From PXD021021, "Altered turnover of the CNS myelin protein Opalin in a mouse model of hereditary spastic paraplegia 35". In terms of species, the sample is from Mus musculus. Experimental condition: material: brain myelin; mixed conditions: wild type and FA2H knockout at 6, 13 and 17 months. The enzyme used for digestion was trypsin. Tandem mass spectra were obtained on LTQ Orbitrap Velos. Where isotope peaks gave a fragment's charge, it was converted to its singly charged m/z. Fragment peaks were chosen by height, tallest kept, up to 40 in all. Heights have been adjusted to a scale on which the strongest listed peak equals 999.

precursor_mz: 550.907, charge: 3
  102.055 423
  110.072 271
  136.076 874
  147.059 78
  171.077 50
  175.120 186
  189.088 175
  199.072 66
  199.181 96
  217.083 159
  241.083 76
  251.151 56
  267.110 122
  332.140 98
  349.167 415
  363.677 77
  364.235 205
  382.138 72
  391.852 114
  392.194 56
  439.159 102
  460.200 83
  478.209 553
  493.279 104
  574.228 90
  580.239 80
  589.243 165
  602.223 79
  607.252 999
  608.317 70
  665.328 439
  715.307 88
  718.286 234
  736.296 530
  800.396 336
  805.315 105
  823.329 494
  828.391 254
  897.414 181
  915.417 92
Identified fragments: y1 = 175.120; y2 = 349.167; y3 = 478.209; y4 = 607.252; y5 = 736.296; y6 = 823.329; b3 = 364.235; b4 = 493.279; b6 = 665.328; b7 = 828.391; b8 = 915.417; y2-NH3 = 332.140; y3-H2O = 460.200; y4-H2O = 589.243; y5-H2O = 718.286; y6-H2O = 805.315; b8-H2O = 897.414; a2 = 199.181; a7 = 800.396; internal-SE-CO = 189.088; internal-SE-H2O = 199.072; internal-SE = 217.083; internal-IH = 251.151; internal-HE = 267.110; internal-HED = 382.138; internal-HEDG = 439.159; immonium E = 102.055; immonium H = 110.072; immonium Y = 136.076
Leading candidate: IIHEDGYSEEEC(pam)R (very strong, 99%)
Elemental formula: C68H103N19O27S; Calculated monoisotopic mass: 1649.6992 Da; From protein: Guanine nucleotide-binding protein G(i) subunit alpha-2 (Gnai2, P08752); Protein positions: 55-67; Organism: Mus musculus; Precursor neutral mass: 1649.699 Da; Order not fixed by the main ion series: I1-H3, D5-G6